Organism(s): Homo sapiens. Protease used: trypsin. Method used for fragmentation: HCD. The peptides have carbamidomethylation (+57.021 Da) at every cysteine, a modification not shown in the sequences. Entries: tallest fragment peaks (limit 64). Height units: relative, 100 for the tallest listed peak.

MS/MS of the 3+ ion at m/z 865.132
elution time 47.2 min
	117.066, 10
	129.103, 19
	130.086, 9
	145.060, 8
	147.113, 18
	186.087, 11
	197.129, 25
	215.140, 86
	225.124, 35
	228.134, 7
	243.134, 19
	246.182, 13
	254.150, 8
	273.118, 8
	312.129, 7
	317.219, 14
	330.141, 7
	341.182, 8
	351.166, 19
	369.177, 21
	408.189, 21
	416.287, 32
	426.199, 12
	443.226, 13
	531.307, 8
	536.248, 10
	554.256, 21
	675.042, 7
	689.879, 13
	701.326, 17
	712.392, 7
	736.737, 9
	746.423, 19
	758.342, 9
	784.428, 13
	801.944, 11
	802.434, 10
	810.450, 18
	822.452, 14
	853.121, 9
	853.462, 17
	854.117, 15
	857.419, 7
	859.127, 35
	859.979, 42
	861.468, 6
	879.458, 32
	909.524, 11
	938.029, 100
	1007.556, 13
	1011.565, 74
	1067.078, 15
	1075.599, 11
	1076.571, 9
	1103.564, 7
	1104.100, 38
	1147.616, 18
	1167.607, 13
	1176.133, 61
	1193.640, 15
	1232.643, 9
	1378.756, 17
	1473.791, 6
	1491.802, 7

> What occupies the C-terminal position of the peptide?
K = lysine.

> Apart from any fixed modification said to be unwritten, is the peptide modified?
No, none.

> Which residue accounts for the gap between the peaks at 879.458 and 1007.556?
The step is 128.098; lysine (K) has residue mass 128.095 and matches it.

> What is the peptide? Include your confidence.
{"ELGSGQFGVVQLGKWKGQYDVAVK": 0.99}

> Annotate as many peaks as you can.
- int GS-28, 117.07
- y(1)-18, 129.10
- y(1)-17, 130.09
- int GS, 145.06
- y(1), 147.11
- int GQ, 186.09
- a(2), 215.14
- b(2)-18, 225.12
- int VQ, 228.13
- b(2), 243.13
- y(2), 246.18
- int SGQ, 273.12
- y(3), 317.22
- int GSGQ, 330.14
- b(4)-18, 369.18
- y(4), 416.29
- b(5)-18, 426.20
- y(5), 531.31
- b(6)-18, 554.26
- y(12)^2+, 689.88
- b(7)-18, 701.33
- y(13)^2+, 746.42
- b(8)-18, 758.34
- y(22)^3+, 784.43
- y(14)-17^2+, 801.94
- y(14)^2+, 810.45
- b(9)-18, 857.42
- precursor-18^3+, 859.13
- y(15)^2+, 859.98
- y(8), 879.46
- y(16)^2+, 909.52
- y(17)^2+, 938.03
- y(9), 1007.56
- y(18)^2+, 1011.57
- y(19)-17^2+, 1067.08
- y(19)^2+, 1075.60
- y(20)^2+, 1104.10
- y(21)^2+, 1147.62
- y(22)-17^2+, 1167.61
- y(22)^2+, 1176.13
- y(10), 1193.64
- y(12), 1378.76